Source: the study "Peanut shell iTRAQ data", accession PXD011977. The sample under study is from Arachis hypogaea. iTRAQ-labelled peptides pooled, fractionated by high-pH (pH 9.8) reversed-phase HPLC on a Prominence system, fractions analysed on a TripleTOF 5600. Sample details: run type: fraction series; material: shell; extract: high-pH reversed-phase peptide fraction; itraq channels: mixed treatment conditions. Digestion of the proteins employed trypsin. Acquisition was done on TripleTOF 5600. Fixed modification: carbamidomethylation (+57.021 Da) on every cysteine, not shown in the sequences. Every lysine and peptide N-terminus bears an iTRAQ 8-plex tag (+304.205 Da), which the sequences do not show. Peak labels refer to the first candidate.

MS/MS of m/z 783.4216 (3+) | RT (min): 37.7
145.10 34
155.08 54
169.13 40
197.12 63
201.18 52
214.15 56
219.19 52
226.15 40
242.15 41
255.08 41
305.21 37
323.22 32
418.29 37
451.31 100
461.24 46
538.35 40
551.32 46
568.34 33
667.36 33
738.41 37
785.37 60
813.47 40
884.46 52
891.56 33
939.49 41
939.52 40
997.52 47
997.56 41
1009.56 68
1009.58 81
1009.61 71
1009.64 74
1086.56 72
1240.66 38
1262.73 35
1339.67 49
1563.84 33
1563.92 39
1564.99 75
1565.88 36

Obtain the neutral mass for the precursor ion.
With 1.00728 as the proton mass, (m/z − 1.00728) × 3 = 2347.243 Da.

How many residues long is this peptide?
17 residues long.

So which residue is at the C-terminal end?
K (lysine).

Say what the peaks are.
| m/z | ion |
|---|---|
| 451.31 | y1 |
| 1086.56 | b8 |
| 1009.61 | y6 |
| 1339.67 | b11 |
| 939.49 | b7 |
| 538.35 | y2 |
| 813.47 | y4 |
| 738.41 | b5 |
| 1262.73 | y9 |
| 568.34 | a3 |
| 667.36 | b4 |

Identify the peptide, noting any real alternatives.
1. SGFAANSFPGVPVFQSK (confidence 99%)

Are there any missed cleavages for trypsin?
None present.

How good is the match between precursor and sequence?
Compared with the calculated m/z (783.4335), the error amounts to -15.2 ppm.